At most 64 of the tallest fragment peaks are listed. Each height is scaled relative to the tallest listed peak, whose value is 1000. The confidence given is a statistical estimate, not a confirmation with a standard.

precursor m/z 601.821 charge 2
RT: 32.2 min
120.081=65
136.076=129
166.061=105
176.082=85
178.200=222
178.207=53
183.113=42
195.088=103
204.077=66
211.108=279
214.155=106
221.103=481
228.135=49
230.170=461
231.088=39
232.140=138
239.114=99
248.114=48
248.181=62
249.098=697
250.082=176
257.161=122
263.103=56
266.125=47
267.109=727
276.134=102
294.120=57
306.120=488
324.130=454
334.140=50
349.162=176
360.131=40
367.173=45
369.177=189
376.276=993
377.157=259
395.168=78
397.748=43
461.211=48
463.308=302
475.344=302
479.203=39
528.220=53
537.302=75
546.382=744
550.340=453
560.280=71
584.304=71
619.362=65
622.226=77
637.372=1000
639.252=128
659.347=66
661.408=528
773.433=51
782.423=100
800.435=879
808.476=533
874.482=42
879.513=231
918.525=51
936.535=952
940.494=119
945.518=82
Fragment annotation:
376.276 y1
936.535 y7
546.382 y3
267.109 b2
249.098 b2-H2O
808.476 y5
661.408 y4
306.120 b3-H2O
230.170 intact tag
324.130 b3
475.344 y2
377.157 b4-H2O
879.513 y6
639.252 b6-H2O
195.088 internal HG
276.134 internal GAF
239.114 a2
395.168 b4
537.302 y8++
120.081 imm F
263.103 internal FD
918.525 y7-H2O
334.140 internal AFD
266.125 internal HGA
367.173 a4
Ranking: {"EHGAFDAVK[TMT6plex]": "very strong, 99%"}
PTMs: a TMT 6/10/11-plex tag on K9
Chemical formula: C51[13C]4H84N13[15N]O16
Matched intensity: 57%
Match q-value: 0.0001
Neutral mass: 1201.627 Da

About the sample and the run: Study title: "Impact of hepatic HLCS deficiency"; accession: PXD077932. Taxon: Mus musculus. Conditions of this sample: run type: fraction series; material: liver; genotype: Hlcs floxed; time: 24 h fasted; tmt mix: eGFP-injected control and iCre-injected Hlcs liver knockout; fraction: 9. The protease used was trypsin. For these measurements the instrument was Orbitrap Fusion Lumos and fragmentation was done by HCD.